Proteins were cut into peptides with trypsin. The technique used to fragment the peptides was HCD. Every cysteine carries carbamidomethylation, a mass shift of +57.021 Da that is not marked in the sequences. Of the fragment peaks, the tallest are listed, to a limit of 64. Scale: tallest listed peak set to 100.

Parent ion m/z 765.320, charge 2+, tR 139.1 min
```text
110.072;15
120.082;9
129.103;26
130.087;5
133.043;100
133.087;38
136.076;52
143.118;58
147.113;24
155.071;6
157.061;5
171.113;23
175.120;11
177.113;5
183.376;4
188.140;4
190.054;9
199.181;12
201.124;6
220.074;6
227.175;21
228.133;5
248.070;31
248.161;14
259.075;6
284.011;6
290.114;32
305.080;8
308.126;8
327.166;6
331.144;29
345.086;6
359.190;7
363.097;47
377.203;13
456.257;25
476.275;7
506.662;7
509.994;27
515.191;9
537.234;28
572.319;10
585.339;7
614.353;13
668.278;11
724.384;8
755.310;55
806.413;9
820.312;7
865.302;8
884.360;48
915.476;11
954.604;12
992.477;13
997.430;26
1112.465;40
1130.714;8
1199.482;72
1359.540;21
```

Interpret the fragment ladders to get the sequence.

With a charge of 2+, the precursor at m/z 765.320 amounts to 1528.625 Da as a neutral molecule.

From the C-terminus, the y series, with water plus one proton (19.018) as its origin:
y1 147.113: +128.095 = K
y2 248.161: +101.048 = T
y3 377.203: +129.042 = E
y4 537.234: +160.031 = C(+57.02)
y5 668.278: +131.044 = M
y6 755.310: +87.032 = S
y7 884.360: +129.050 = E
y8 997.430: +113.070 = L/I
y9 1112.465: +115.035 = D
y10 1199.482: +87.017 = S
MH+ - last y ion: 330.15 = an open gap

For the b series, read from the N-terminus and start from a proton (1.007):
b2 171.113: +170.106 = a gap that could be A + V, or G + L/I
b3 331.144: +160.031 = C(+57.02)

What the steps support is [gap 170.106]CSDLESMCETK; they leave the rest open. L = Leu or Ile.

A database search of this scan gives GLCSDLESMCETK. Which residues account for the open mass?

- GL: calculated 170.106, observed 170.106
Calculated mass 1528.621 Da; observed 1528.625 Da.

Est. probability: 0.99
Marked peaks: [(129.103, "y1-18"), (130.087, "y1-17"), (133.043, "Imm-C(cam)"), (143.118, "a2"), (147.113, "y1"), (171.113, "b2"), (220.074, "internal-CS-28"), (248.070, "internal-CS"), (248.161, "y2"), (331.144, "b3"), (345.086, "internal-CSD-18"), (359.190, "y3-18"), (363.097, "internal-CSD"), (377.203, "y3"), (515.191, "b5-18"), (537.234, "y4"), (668.278, "y5"), (755.310, "y6"), (884.360, "y7"), (997.430, "y8"), (1112.465, "y9"), (1199.482, "y10"), (1359.540, "y11")]